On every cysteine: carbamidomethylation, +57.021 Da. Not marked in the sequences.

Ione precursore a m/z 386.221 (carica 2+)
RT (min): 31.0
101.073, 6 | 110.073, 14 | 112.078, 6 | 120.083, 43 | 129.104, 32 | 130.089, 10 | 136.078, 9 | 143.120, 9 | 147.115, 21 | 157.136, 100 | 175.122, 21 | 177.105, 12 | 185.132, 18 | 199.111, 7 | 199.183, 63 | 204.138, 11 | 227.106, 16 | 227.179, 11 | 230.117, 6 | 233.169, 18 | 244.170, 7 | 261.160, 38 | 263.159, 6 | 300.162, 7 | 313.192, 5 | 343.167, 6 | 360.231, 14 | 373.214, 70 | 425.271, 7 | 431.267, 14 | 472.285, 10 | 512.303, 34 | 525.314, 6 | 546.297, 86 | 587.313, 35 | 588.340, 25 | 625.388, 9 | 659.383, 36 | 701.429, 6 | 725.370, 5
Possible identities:
- AIDVPEK	98%
Formula: C34H58N8O12 | Theoretical neutral mass: 770.4174 Da | Explained intensity: 35% | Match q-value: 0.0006 | Protein: Putative hemin transport system permease protein HrtB (BTBSAS_210012, A0A1D2KDE2) | Location: 77-83
Peaks accounted for: y1-18 = 129.104; y1-17 = 130.089; y1 = 147.115; a2 = 157.136; b2 = 185.132; b3 = 300.162; y3 = 373.214; y4 = 472.285; y5 = 587.313

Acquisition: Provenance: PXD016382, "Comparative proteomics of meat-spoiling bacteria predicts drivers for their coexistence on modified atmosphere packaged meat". The sample: material: bacterial cells; medium: meat simulation medium; time: exponential growth phase. Proteins were digested with trypsin. Setup: Q Exactive HF-X, HCD.